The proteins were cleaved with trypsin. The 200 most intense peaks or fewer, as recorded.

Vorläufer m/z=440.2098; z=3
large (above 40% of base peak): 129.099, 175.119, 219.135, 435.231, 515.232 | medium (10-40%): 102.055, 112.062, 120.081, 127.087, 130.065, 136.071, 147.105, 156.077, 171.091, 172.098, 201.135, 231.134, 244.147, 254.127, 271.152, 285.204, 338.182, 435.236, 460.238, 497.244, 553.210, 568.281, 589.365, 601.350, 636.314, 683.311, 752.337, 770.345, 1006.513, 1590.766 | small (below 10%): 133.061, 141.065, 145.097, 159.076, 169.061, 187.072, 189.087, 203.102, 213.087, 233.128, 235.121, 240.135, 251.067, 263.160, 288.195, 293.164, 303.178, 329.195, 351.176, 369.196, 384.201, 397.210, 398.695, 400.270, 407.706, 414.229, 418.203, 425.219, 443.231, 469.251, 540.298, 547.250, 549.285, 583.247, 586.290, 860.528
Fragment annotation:
y1 +R: 175.119
y2 +Y: 338.182
y3 +P: 435.236
y4 +N: 549.285
y5 +S: 636.314
b2 +NR: 271.152
b4 +PE: 497.244
b5 +A: 568.281
b6 +D: 683.311
b7 +S: 770.345
y3-NH3: 418.203
b2-NH3: 254.127
b3-NH3: 351.176
b7-H2O: 752.337
a4: 469.251
imm(E): 102.055
Candidates, best first:
#1 NRPEADSNPYR, probability 0.99
Elemental formula: C54H83N19O20 | Calculated monoisotopic mass: 1317.6062 Da | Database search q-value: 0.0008